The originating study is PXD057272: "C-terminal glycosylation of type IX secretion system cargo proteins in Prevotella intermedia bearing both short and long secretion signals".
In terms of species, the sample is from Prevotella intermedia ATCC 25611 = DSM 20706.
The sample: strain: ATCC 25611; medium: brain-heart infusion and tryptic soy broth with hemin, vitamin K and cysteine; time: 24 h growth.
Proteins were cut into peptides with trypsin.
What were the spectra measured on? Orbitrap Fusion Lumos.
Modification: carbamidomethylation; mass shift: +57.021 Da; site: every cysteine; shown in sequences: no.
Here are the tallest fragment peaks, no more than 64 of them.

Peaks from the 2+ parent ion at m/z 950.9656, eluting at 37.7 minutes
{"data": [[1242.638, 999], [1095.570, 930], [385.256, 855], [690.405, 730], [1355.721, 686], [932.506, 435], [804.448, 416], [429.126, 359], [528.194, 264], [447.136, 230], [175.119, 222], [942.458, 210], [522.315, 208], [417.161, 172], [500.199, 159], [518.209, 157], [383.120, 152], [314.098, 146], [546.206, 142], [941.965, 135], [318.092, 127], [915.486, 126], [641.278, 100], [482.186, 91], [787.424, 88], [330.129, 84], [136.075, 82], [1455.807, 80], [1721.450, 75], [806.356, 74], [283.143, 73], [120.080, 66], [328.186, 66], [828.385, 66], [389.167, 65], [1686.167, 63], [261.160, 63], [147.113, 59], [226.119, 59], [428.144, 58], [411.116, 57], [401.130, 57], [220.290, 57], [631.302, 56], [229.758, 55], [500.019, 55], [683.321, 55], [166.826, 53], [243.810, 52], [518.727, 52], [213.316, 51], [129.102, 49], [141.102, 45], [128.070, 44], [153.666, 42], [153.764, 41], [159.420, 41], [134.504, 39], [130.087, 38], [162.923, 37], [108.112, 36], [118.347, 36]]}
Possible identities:
- Q[Deamidated]SDDVLFYQNPAHPLR (confidence 0.99)
Modified residues: deamidation on Q1 | Precursor mass error: +2.7 ppm | Bond coverage: 10 of 15 | Observed mass: 1899.917 Da | Order taken from the database: Q1-D4, P11-A12, P14-L15
Peak identities: {"imm F": 120.080, "imm Y": 136.075, "y1": 175.119, "LF internal": 261.160, "NPA internal": 283.143, "b3-H2O": 314.098, "SDD internal": 318.092, "DVL internal": 328.186, "DDV internal": 330.129, "y3": 385.256, "SDDV internal": 417.161, "b4-H2O": 429.126, "b4": 447.136, "a5": 518.209, "y4": 522.315, "b5-H2O": 528.194, "b5": 546.206, "b6-H2O": 641.278, "y6": 690.405, "y7-NH3": 787.424, "y7": 804.448, "b7": 806.356, "y8-NH3": 915.486, "y8": 932.506, "p-H2O(2+)": 941.965, "p-NH3(2+)": 942.458, "y9": 1095.570, "y10": 1242.638, "y11": 1355.721}